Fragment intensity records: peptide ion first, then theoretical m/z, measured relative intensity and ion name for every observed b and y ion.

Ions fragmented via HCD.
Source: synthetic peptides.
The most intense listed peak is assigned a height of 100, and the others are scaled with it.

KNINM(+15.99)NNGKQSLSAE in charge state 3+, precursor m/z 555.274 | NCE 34
148.060 100 y1
219.098 43 y2
243.145 3 b2
306.130 7 y3
309.157 2 b5^2+
356.229 10 b3
366.179 1 b6^2+
419.214 1 y4
423.200 2 b7^2+
451.711 2 b8^2+
467.235 1 y9^2+
470.272 4 b4
506.246 1 y5
515.759 2 b9^2+
579.788 6 b10^2+
597.775 2 y11^2+
617.308 5 b5
623.304 16 b11^2+
679.846 6 b12^2+
723.362 5 b13^2+
731.350 4 b6
758.880 4 b14^2+
762.399 1 y7
819.421 3 y8
845.393 3 b7
902.415 5 b8
1030.510 2 b9

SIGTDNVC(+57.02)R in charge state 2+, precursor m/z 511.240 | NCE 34
175.119 15 y1
201.123 16 b2
258.145 3 b3
335.150 7 y2
359.193 1 b4
382.671 1 y6^2+
411.182 1 y7^2+
434.218 4 y3
467.724 1 y8^2+
548.261 21 y4
663.288 14 y5
764.336 9 y6
821.357 100 y7
934.441 4 y8

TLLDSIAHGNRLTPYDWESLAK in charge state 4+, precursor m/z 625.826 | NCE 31
147.113 79 y1
215.139 100 b2
218.150 41 y2
328.223 7 b3
331.234 8 y3
367.198 7 y6^2+
418.266 28 y4
547.309 10 y5
554.769 22 y9^2+
589.817 27 b11^2+
596.301 29 y15^3+
619.980 20 y16^3+
646.359 6 b12^2+
686.685 35 y18^3+
696.883 7 b13^2+
725.027 33 y19^3+
733.388 32 y6
762.722 99 y20^3+
796.907 8 y13^2+
825.418 69 y14^2+
893.947 64 y15^2+
929.466 66 y16^2+
1029.524 19 y18^2+
1087.037 23 y19^2+
1108.531 27 y9

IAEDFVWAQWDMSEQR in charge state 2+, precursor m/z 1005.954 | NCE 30
175.119 8 y1
185.128 14 b2
303.178 16 y2
314.171 5 b3
429.198 9 b4
432.220 4 y3
519.252 14 y4
576.266 10 b5
650.293 34 y5
675.335 7 b6
765.320 20 y6
861.414 6 b7
932.451 5 b8
951.399 36 y7
1079.458 38 y8
1150.495 70 y9
1336.574 100 y10
1435.642 25 y11
1582.711 5 y12
1697.738 3 y13

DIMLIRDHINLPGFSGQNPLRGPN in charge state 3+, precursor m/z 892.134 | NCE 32
133.061 1 y1
229.118 12 b2
230.114 4 y2
287.135 7 y3
327.190 2 y6^2+
360.159 10 b3
384.212 1 y7^2+
443.236 5 y4
448.241 1 y8^2+
473.243 5 b4
497.761 31 b8^2+
520.268 1 y10^2+
554.303 17 b9^2+
556.320 2 y5
586.327 1 b5
593.802 1 y11^2+
611.324 100 b10^2+
653.373 25 y6
667.866 29 b11^2+
670.839 36 y13^2+
716.392 2 b12^2+
727.381 4 y14^2+
742.428 3 b6
744.903 6 b13^2+
767.416 12 y7
818.437 2 b14^2+
857.455 8 b7
861.953 2 b15^2+
890.464 1 b16^2+
895.474 3 y8
952.496 12 y9
954.493 2 b17^2+
994.514 21 b8
1011.515 3 b18^2+
1039.528 14 y10
1045.038 2 y19^2+
1101.580 2 y20^2+
1107.598 6 b9
1158.122 2 y21^2+
1186.596 4 y11
1221.641 8 b10
1223.642 4 y22^2+
1243.618 7 y12
1334.725 10 b11
1340.671 23 y13
1453.755 1 y14

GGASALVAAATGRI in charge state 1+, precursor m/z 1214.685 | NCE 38
273.119 23 b4
344.156 100 b5
345.224 19 y3
446.272 13 y4
457.241 83 b6
556.309 46 b7
588.346 13 y6
627.346 36 b8
698.383 11 b9
758.452 14 y8
1083.591 32 b13